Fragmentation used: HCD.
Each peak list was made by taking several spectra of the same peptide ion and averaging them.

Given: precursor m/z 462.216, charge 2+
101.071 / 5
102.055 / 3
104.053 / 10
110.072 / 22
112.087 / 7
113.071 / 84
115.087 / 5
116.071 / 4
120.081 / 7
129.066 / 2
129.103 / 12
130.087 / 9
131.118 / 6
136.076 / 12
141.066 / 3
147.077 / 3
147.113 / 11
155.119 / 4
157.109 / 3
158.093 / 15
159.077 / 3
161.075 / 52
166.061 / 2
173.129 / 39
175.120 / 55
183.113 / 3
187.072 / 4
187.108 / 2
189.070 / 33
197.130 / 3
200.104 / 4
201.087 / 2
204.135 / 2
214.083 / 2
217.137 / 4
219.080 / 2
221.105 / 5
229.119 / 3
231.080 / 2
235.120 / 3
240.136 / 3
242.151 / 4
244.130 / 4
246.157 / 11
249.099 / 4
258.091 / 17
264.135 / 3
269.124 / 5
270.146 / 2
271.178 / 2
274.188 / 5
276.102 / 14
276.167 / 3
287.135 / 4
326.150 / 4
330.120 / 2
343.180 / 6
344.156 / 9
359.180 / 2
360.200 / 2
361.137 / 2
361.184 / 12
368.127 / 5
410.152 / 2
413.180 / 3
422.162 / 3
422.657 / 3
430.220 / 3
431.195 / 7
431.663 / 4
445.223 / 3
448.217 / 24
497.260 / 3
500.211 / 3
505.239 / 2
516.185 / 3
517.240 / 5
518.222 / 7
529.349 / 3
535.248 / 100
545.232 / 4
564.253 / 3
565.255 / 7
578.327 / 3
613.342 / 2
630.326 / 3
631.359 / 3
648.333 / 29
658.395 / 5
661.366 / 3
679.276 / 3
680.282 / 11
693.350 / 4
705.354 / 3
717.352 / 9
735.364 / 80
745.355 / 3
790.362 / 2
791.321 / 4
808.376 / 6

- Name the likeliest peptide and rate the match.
  GMSLSSGER - confident

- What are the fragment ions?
    102.06 immonium E
  104.05 immonium M
  112.09 immonium R-NH3
  157.11 y1-H2O+
  158.09 y1-NH3+
  159.08 int. GE-CO
  161.08 a2+
  175.12 y1+
  187.07 int. GE
  189.07 b2+
  219.08 int. MS
  258.09 b3-H2O+
  276.10 b3+
  287.14 y2-NH3+
  344.16 y3-NH3+
  359.18 y7-H2O++
  361.14 int. SSGE
  361.18 y3+
  448.22 y4+
  517.24 y5-H2O+
  518.22 y5-NH3+
  535.25 y5+
  630.33 y6-H2O+
  648.33 y6+
  717.35 y7-H2O+
  735.36 y7+

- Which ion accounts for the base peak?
  Ion: y5+. m/z: 535.248. Corresponds to the last 5 residues (SSGER), charge 1+.

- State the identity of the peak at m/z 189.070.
  The peak at m/z 189.070 is b2+: the first 2 residues (GM), charge 1+.